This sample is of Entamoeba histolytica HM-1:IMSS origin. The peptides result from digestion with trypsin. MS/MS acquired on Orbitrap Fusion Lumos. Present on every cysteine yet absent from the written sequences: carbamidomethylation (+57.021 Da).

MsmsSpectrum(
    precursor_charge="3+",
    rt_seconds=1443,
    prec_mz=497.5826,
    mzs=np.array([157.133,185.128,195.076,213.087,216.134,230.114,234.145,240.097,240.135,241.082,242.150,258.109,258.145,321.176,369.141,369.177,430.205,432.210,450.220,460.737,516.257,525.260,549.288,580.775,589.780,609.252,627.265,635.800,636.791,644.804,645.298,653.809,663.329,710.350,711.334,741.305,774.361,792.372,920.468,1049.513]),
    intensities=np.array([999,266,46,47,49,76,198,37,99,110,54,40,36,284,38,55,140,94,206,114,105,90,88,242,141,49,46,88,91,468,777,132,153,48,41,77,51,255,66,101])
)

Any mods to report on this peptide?
No modifications to list.

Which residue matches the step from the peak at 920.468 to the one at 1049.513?
The spacing comes out at 129.045. That corresponds to glutamate (E), residue mass 129.043.

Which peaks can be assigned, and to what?
234.145: y_2, 321.176: y_3, 450.220: y_4, 549.288: y_5, 663.329: y_6, 792.372: y_7, 920.468: y_8, 460.737: y_8^2, 1049.513: y_9, 525.260: y_9^2, 589.780: y_10^2, 653.809: y_11^2, 710.350: y_12^2, 185.128: b_2, 216.134: y_2-18, 432.210: y_4-18, 774.361: y_7-18, 516.257: y_9-18^2, 580.775: y_10-18^2, 644.804: y_11-18^2, 645.298: y_11-17^2, 157.133: a_2, 230.114: QE-28 internal, 240.097: QE-18 internal, 240.135: EK-18 internal, 242.150: LQ internal, 258.109: QE internal, 258.145: EK internal

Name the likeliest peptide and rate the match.
ALQEEKENVESSK
Match confidence: 0.99

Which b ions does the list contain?
b2.

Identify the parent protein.
Myosin heavy chain (EHI_110180, C4LU72), residues 1255 to 1267.